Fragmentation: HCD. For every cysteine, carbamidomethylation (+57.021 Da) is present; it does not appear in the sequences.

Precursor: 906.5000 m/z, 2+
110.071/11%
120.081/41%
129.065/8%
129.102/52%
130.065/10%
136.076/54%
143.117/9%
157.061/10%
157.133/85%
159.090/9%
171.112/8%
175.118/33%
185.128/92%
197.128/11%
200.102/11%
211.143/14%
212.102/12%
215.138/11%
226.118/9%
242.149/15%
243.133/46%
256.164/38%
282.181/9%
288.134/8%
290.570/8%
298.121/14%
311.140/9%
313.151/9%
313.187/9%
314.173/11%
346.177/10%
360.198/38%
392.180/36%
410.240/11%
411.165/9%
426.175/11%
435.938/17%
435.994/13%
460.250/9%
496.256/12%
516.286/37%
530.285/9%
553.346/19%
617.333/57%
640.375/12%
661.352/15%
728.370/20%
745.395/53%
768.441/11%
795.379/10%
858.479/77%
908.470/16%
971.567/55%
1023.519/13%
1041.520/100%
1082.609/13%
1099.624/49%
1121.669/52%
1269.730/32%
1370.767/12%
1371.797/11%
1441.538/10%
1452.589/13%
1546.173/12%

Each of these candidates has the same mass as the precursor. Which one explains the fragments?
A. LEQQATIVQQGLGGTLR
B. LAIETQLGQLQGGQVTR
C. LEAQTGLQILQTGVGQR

C, LEAQTGLQILQTGVGQR.

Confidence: firm, 99%
Annotation:
mz,ion
175.118,y1
360.198,y3
516.286,y5
617.333,y6
745.395,y7
858.479,y8
971.567,y9
1099.624,y10
1269.730,y12
1370.767,y13
243.133,b2
314.173,b3
728.370,y7-17
1082.609,y10-17
215.138,a2